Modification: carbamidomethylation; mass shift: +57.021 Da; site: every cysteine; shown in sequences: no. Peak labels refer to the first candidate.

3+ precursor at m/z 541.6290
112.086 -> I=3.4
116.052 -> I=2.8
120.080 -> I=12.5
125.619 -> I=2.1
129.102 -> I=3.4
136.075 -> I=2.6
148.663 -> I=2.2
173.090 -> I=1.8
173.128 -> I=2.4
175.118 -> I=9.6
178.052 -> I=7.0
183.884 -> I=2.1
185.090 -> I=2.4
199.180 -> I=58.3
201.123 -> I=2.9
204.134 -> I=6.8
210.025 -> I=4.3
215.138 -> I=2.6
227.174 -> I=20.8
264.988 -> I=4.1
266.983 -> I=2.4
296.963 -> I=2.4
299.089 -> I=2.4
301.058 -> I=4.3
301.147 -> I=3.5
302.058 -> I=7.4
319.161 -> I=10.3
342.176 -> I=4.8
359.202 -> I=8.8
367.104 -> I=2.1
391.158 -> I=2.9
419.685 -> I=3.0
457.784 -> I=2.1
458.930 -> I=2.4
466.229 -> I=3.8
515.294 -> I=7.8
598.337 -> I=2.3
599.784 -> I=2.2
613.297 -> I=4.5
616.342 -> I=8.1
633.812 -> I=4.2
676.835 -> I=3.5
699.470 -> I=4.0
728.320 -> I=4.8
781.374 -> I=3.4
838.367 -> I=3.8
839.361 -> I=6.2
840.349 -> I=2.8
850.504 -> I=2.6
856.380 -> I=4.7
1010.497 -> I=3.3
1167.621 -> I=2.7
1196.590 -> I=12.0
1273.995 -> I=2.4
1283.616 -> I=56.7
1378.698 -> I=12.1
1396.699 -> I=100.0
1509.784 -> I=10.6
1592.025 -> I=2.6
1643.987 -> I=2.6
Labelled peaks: 112.086 (imm. R-NH3) | 173.090 (internal-AT) | 173.128 (internal-IS-CO) | 175.118 (y(1)) | 185.090 (internal-PS) | 199.180 (a(2)) | 201.123 (internal-IS) | 227.174 (b(2)) | 342.176 (y(3)-NH3) | 359.202 (y(3)) | 515.294 (y(5)) | 616.342 (y(6)) | 1196.590 (y(12)) | 1283.616 (y(13)) | 1378.698 (y(14)-H2O) | 1396.699 (y(14)) | 1509.784 (y(15))
Peptide call: LLISGATSLETGVPSR, carrying a sodium ion in place of a proton (+21.982 Da) at an undetermined site
Estimated probability: 90%
Observed mass: 1621.865 Da

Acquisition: Sample origin: Mus musculus. The study examines how loss of the IQ-motif protein IQCN causes sperm head defects and fertilization failure. Calmodulin was immunoprecipitated from testes of wild-type and Iqcn knockout mice (two per group) and co-precipitated proteins were quantified label-free by LC-MS to find calmodulin-binding proteins altered by IQCN loss. Experimental condition: strain: C57BL/6J; material: testis; time: 8 weeks of age; extract: calmodulin immunoprecipitation eluate. Digestion enzyme: trypsin. The instrument in this experiment was Q Exactive HF. Note that fragments of known charge are reported as if singly charged.